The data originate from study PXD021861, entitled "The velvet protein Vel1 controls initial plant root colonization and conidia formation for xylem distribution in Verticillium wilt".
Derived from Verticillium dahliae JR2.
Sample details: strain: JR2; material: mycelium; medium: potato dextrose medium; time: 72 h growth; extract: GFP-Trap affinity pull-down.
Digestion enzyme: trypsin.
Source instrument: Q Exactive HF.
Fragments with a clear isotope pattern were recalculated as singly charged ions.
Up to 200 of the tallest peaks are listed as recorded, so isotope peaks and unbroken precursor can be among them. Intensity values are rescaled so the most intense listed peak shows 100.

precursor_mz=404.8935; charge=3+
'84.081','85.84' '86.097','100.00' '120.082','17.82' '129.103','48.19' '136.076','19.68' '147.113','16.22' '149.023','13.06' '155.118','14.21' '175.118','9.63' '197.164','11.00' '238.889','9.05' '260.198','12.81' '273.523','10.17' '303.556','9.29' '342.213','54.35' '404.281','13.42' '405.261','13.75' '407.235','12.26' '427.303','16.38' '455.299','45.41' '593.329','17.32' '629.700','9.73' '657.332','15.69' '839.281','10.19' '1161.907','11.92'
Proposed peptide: KAAAITSYM[+15.9949]IK
Chance of being right: 99%
Close rivals: none found
Modified residues: oxidation on M9
Molecular formula: C54H93N13O16S
Precursor mass error: +0.2 ppm
Bonds covered: 6 of 10
Neutral mass: 1211.659 Da
Order not fixed by the main ion series: K1-A4, S7-Y8
Interpreted peaks: y1 147.113 | y2 260.198 | y3 407.235 | y5 657.332 | b4 342.213 | b5 455.299 | y1-H2O 129.103 | y5-CH4SO 593.329 | a5 427.303 | immonium K-NH3 84.081 | immonium L/I 86.097 | immonium Y 136.076